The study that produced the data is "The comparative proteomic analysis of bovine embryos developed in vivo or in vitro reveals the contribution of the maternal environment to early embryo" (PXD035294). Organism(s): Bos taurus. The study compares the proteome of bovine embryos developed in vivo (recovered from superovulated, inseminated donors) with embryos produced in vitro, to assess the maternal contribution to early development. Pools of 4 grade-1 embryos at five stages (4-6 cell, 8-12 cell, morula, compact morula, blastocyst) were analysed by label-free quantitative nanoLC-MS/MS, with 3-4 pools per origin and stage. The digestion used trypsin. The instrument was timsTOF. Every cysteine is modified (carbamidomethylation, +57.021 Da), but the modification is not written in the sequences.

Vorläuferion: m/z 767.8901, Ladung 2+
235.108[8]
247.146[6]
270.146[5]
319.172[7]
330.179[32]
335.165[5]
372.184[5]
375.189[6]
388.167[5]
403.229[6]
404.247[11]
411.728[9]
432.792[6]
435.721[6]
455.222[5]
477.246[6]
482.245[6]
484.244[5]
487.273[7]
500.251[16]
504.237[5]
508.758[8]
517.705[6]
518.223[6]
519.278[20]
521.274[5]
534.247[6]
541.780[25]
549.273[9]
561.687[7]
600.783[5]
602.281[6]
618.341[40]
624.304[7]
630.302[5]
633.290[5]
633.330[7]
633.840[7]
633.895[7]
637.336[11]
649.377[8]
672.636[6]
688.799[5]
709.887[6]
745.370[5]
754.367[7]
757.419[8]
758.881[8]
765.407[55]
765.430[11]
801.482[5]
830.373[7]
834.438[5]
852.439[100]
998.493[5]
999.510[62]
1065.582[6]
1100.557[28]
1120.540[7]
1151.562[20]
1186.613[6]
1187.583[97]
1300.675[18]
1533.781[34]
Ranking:
  FSISTFSFVDSVAK, probability 99%
PTMs: none
Elemental formula: C72H107N15O22
Theoretical neutral mass: 1533.7715 Da
Mass error: -3.8 ppm
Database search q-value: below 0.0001
Taxon: Bos taurus
Identified fragments: 852.439 y8, 1187.583 y11, 999.510 y9, 765.407 y7, 618.341 y6, 330.179 b3-H2O, 1100.557 y10, 541.780 y10-H2O++, 519.278 y5, 1300.675 y12, 500.251 y9++, 404.247 y4, 758.881 precursor-H2O++, 235.108 b2, 998.493 b9-H2O, 834.438 y8-H2O